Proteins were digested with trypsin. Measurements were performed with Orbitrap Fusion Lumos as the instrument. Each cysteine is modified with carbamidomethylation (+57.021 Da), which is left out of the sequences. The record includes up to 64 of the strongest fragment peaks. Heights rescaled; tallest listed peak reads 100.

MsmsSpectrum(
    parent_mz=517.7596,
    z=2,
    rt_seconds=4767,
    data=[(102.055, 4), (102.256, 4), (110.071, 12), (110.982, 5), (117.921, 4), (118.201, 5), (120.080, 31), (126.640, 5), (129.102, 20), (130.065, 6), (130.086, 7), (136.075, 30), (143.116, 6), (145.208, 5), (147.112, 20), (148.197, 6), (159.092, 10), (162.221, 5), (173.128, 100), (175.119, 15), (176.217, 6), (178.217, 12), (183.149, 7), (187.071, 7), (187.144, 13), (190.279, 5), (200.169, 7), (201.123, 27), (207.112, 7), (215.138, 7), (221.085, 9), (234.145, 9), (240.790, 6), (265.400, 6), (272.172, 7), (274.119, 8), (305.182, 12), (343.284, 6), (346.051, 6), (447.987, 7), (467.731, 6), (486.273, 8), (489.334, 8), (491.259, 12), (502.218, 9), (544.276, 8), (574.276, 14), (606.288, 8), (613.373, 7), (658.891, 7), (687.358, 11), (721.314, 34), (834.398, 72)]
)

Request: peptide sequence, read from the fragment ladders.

The precursor ion (m/z 517.7596, charge 2+) has a neutral mass of 1033.505 Da.

We read the y series from the C-terminus, starting from water plus a proton (19.018):
y1 147.112: +128.094 = K
y2 234.145: +87.033 = S
y3 305.182: +71.037 = A
y4 491.259: +186.077 = W
y5 606.288: +115.029 = D
y6 721.314: +115.026 = D
y7 834.398: +113.084 = L/I
Beyond the last y ion, up to the whole peptide (MH+): 200.11 = a gap that could be L/I + S, or T + V

What the steps support is [200.11 Da]LDDWASK; they leave the rest open. Read L as L or I.

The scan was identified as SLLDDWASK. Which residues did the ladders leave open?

SL accounts for the 200.11 gap (calc. 200.116).
Calculated mass 1033.508 Da; observed 1033.505 Da.

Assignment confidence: near certain
Peak annotations: 129.102 (y1-H2O), 130.086 (y1-NH3), 147.112 (y1), 159.092 (immonium W), 173.128 (a2), 201.123 (b2), 234.145 (y2), 305.182 (y3), 491.259 (y4), 606.288 (y5), 721.314 (y6), 834.398 (y7)